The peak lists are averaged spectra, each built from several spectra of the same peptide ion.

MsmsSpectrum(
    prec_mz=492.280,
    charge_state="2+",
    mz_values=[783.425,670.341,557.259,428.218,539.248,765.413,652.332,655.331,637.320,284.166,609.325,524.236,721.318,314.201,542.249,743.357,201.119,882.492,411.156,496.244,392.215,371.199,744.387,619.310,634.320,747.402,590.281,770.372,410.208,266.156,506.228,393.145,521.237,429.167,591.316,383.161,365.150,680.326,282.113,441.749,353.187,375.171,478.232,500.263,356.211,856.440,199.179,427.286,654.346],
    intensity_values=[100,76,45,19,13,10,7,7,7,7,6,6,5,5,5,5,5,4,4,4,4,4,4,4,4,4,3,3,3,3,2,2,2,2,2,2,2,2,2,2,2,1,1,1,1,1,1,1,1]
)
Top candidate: TVIIEGSHK
Estimated probability: 0.99
Lower-ranked matches: none found
Theoretical neutral mass: 982.5447 Da; Share of listed intensity explained: 78%
Peak labels: y2 at 284.166; y3 at 371.199; y4 at 428.218; y5 at 557.259; y6 at 670.341; y7 at 783.425; y7²⁺ at 392.215; y8 at 882.492; y8²⁺ at 441.749; b2 at 201.119; b3 at 314.201; b4 at 427.286; y2-H2O at 266.156; y3-H2O at 353.187; y4-H2O at 410.208; y5-H2O at 539.248; y6-H2O at 652.332; y7-H2O at 765.413; internal-GSH at 282.113; internal-IIE at 356.211; internal-EGSH at 411.156

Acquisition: The specimen is from Zea mays. Fragmentation type: CID.